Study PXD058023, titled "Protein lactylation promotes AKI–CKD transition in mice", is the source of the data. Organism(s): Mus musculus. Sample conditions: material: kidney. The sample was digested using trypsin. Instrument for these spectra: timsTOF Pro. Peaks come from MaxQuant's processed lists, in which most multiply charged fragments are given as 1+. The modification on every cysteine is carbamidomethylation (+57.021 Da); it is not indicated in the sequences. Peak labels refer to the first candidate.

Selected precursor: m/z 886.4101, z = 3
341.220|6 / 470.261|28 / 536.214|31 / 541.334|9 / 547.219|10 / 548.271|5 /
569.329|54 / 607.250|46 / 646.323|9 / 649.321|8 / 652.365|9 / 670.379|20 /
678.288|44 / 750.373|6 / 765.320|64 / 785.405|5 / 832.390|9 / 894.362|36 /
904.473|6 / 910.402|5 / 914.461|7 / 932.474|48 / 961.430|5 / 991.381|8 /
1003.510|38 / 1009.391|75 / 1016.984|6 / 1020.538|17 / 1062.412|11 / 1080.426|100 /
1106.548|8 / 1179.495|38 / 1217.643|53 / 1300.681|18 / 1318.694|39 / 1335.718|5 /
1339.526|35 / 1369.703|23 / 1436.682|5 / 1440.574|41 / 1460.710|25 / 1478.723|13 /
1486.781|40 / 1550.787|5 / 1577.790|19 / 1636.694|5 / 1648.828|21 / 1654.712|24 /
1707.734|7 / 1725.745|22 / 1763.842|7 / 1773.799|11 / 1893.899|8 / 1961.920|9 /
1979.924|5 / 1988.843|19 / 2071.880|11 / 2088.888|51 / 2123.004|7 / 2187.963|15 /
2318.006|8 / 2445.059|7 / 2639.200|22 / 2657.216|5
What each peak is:
- 536.21: y4
- 607.25: y5 +A
- 678.29: y6 +A
- 765.32: y7 +S
- 894.36: y8 +E
- 1009.39: y9 +D
- 1080.43: y10 +A
- 1179.50: y11 +V
- 1339.53: y12 +C
- 1440.57: y13 +T
- 1654.71: y14 +K[hydroxyisobutyryl]
- 1725.75: y15 +A
- 2088.89: y18 +TDF
- 2187.96: y19 +V
- 2445.06: y21 +QE
- 341.22: b3 +LVQ
- 470.26: b4 +E
- 569.33: b5 +V
- 670.38: b6 +T
- 785.41: b7 +D
- 932.47: b8 +F
- 1003.51: b9 +A
- 1217.64: b10 +K[hydroxyisobutyryl]
- 1318.69: b11 +T
- 1478.72: b12 +C
- 1577.79: b13 +V
- 1648.83: b14 +A
- 1763.84: b15 +D
- 1979.92: b17 +ES
- 991.38: y9-18
- 1062.41: y10-18
- 1636.69: y14-18
- 1707.73: y15-18
- 652.37: b6-18
- 914.46: b8-18
- 1300.68: b11-18
- 1460.71: b12-18
- 1961.92: b17-18
- 1016.98: b18-18^2
- 541.33: a5
- 904.47: a8
- 2657.22: prec
- 548.27: internal-DFAK[hydroxyisobutyryl]
Proposed sequence: LVQEVTDFAK[hydroxyisobutyryl]TCVADESAANCDK
ID confidence: highly likely, 90%
Calculated monoisotopic mass: 2656.1996 Da
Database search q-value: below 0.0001
Protein: Albumin (Alb, P07724)
Position in protein: 66-88
Neutral mass: 2656.208 Da
Residues the ladder does not order: L1-V2, N20-K23